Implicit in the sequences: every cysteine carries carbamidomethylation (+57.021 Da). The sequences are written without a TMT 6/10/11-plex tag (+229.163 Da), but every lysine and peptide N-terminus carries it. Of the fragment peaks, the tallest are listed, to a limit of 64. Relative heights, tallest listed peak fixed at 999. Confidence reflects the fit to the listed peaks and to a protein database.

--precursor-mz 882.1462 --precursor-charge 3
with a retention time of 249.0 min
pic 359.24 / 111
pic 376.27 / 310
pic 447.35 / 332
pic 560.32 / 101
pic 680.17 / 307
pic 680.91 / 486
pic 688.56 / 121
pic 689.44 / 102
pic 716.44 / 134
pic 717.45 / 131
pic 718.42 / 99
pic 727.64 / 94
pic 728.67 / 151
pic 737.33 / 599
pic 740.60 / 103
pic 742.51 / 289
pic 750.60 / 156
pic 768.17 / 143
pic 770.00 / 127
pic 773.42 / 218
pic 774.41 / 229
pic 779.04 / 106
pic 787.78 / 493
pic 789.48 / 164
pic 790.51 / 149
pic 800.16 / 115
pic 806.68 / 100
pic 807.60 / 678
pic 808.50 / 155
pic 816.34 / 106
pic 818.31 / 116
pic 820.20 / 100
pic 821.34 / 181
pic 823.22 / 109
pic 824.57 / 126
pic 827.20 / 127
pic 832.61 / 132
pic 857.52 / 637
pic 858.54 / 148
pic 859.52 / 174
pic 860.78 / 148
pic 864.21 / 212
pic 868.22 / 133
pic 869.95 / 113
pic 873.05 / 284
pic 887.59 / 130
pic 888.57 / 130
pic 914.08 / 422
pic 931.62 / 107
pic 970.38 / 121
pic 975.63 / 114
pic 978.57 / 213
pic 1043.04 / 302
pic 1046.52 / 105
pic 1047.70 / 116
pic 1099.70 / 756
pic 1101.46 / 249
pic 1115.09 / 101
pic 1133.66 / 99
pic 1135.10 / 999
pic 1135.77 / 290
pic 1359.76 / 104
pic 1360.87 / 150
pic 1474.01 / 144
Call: YGGTEASFLCSVLVIEELAK
Match probability: 0.90
Lower-ranked matches: none found
Chemical formula: C114[13C]8H196N24[15N]2O36S
Theoretical neutral mass: 2643.4235 Da
Error: -2.6 ppm
Backbone bonds with an ion: 8 of 19
Source protein: Short/branched chain specific acyl-CoA dehydrogenase, mitochondrial (Acadsb, P70584)
Taxon: Rattus norvegicus
Measured neutral mass: 2643.417 Da
Order not fixed by the main ion series: Y1-E5, A6-L13
Ions assigned: y1-NH3 359.24, y1 376.27, y2 447.35, y3 560.32, b5 737.33, b12-H2O 2+ 742.51, b13 2+ 807.60, y5 818.31, b14 2+ 857.52, b15 2+ 914.08, y6 931.62, b16 2+ 978.57, b17 2+ 1043.04, b18 2+ 1099.70, b19 2+ 1135.10

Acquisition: Origin (species): Rattus norvegicus. Sample conditions: strain: Han Wistar (RjHan:WI); time: 12 weeks on diet; diet: CDAA and CSAA animals mixed in one TMT plex. The protein sample was treated with trypsin for digestion. Peptides were fragmented with CID and the spectra were recorded on Orbitrap Fusion Lumos. Fragment masses are of low resolution, good to about 0.5 m/z.